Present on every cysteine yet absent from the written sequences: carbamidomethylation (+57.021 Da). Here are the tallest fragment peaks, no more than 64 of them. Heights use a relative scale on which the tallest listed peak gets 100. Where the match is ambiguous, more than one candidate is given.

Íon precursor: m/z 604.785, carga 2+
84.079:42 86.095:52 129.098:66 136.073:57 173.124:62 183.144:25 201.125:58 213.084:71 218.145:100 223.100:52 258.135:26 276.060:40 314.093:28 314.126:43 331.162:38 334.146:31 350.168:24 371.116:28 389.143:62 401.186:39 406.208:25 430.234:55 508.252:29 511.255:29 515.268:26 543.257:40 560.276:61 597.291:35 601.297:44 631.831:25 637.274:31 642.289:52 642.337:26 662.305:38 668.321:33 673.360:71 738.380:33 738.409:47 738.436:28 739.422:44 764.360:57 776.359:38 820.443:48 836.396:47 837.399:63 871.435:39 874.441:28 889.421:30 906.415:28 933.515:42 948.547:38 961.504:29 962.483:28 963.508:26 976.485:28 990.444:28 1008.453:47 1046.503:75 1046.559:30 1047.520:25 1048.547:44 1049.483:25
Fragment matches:
y5	560.28
y6 +I	673.36
y7 +F	820.44
y8 +L	933.52
y9 +D	1048.55
b2 +CD	276.06
b3 +L	389.14
b7	906.42
y5-NH3	543.26
imm. L/I	86.10
Best hit: CDLFIQEGAR, very high, 99%
Mods: only the fixed ones | Explained intensity: 19% | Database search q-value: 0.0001 | From protein: Cytokine-like nuclear factor N-PAC (GLYR1, Q49A26) | Residues: 303-312 | Neutral mass: 1207.555 Da

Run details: Species: Homo sapiens. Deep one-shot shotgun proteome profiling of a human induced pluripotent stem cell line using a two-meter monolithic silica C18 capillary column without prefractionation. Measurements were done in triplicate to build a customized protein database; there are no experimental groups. The proteins underwent trypsin digestion. These spectra were measured on TripleTOF 5600.